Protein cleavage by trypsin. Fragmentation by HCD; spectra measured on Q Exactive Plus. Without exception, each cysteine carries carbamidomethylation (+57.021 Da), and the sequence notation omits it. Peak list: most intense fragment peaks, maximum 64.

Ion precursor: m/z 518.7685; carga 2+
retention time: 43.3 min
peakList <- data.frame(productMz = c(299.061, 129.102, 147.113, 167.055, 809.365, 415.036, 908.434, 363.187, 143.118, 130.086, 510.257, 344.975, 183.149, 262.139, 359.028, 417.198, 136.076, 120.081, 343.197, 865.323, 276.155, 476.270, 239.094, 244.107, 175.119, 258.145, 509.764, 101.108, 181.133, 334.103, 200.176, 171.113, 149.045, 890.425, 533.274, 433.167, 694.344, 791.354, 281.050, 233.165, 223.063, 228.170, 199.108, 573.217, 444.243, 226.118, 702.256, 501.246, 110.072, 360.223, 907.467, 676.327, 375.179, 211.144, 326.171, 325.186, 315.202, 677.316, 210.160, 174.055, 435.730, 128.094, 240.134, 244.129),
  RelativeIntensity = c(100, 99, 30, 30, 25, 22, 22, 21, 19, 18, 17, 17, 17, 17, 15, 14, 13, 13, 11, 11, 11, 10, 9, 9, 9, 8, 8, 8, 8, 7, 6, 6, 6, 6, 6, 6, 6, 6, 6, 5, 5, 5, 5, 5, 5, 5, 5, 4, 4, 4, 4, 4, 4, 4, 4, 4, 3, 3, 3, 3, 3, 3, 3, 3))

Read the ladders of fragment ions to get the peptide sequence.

The neutral mass calculated from the precursor m/z 518.7685 and charge 2+ is 1035.522 Da.

y series, reading in from the C-terminus, initial value water plus a proton (19.018):
y1 147.113: +128.095 = K
y2 262.139: +115.026 = D
y3 363.187: +101.048 = T
y4 476.270: +113.083 = L/I
y? 694.344: +218.074 = a gap that may be A + M(+15.99), or M + S (this step gives no order)
y? 809.365: +115.021 = D
y? 908.434: +99.069 = V
Last y ion to whole peptide (MH+): 128.10 = K

The b ladder begins at 1.007 (a proton) and is read from the N-terminus:
b2 228.170: +227.163 = a gap that may be K + V (this step gives no order)
b3 343.197: +115.027 = D
b? 890.425: +547.228 = a gap of unknown composition
The whole peptide (MH+ - H2O) lies 128.09 above the last b ion, matching K

Result: KVD{218.074}LTDK, incomplete where a mass is shown. Leu and Ile weigh the same, so both are written L.

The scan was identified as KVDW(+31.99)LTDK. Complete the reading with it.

W(+31.99) weighs 218.069, for the gap of 218.074.
Its calculated mass is 1035.524 Da, and the precursor gives 1035.522.

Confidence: 0.90
Labelled peaks:
y1	147.113
y2	262.139
y3	363.187
y4	476.270
y5	694.344
y6	809.365
y7	908.434
b2	228.170
b3	343.197
b7	890.425
y1-H2O	129.102
y1-NH3	130.086
y2-H2O	244.129
y5-H2O	676.327
y5-NH3	677.316
y6-H2O	791.354
b2-H2O	210.160
b2-NH3	211.144
b3-H2O	325.186
b3-NH3	326.171
a1	101.108
a2	200.176
a3	315.202
p-H2O²⁺	509.764
p-NH3²⁺	510.257
int. VDW(+31.99)	433.167